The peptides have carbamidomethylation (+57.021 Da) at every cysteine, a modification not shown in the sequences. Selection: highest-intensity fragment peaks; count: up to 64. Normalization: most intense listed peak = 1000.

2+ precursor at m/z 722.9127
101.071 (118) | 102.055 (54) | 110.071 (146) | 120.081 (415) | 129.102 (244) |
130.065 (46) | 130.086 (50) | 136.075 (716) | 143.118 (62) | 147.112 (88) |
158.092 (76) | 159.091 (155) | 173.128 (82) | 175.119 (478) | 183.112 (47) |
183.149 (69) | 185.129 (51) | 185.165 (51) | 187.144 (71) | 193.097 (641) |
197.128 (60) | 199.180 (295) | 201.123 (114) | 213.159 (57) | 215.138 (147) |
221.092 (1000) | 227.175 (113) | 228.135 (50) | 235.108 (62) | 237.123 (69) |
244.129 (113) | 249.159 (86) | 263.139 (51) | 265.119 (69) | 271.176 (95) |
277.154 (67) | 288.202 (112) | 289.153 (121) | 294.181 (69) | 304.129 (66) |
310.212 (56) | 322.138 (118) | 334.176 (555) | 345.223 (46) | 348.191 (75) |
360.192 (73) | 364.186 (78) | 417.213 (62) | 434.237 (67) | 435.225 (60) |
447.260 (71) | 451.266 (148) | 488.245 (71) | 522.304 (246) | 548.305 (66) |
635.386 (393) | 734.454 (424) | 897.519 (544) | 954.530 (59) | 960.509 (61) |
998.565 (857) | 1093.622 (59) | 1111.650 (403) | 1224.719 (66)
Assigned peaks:
y1 +R: 175.119
y2 +I: 288.202
y3 +Y: 451.266
y4 +A: 522.304
y5 +I: 635.386
y6 +V: 734.454
y7 +Y: 897.519
y8 +T: 998.565
y9 +L: 1111.650
b2 +GY: 221.092
b3 +L: 334.176
b4 +L: 447.260
b5 +T: 548.305
y1-NH3: 158.092
y2-NH3: 271.176
y3-NH3: 434.237
a2: 193.097
internal-IA: 185.129
internal-VI-CO: 185.165
internal-LT-CO: 187.144
internal-LT-H2O: 197.128
internal-LL-CO: 199.180
internal-VI: 213.159
internal-LT: 215.138
internal-LL: 227.175
internal-AY: 235.108
internal-TY-CO: 237.123
internal-YL-CO: 249.159
internal-YV: 263.139
internal-TY: 265.119
internal-YL: 277.154
internal-IAY: 348.191
internal-TYV: 364.186
imm. Y: 136.075
Leading candidate: GYLLTYVIAYIR (99%)
Modifications: none; Calculated monoisotopic mass: 1443.8126 Da; Precursor error: -1.2 ppm; Explained intensity: 75%; Bond coverage: 10 of 11; Protein match: Alkyldihydroxyacetonephosphate synthase, peroxisomal (AGPS, O00116); Residues: 504-515; Measured neutral mass: 1443.811 Da; Stretches of unproven order: G1-Y2

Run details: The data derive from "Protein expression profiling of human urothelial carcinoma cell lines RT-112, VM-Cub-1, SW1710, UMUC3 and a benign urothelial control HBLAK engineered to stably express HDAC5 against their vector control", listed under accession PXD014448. organism=Homo sapiens. Cells lysed in urea/thiourea/CHAPS buffer, proteins stacked in acrylamide gel, in-gel trypsin digestion; label-free LC-MS on Ultimate 3000 RSLC with 2 h gradient and Q Exactive Plus, data-dependent top10; MaxQuant LFQ. Experimental condition: strain: SW1710; material: cultured cells; genotype: HDAC5 overexpression (lentiviral); health: urothelial carcinoma; medium: DMEM GlutaMAX with 10% fetal calf serum. The proteins had been digested by trypsin. MS/MS fragmentation: HCD.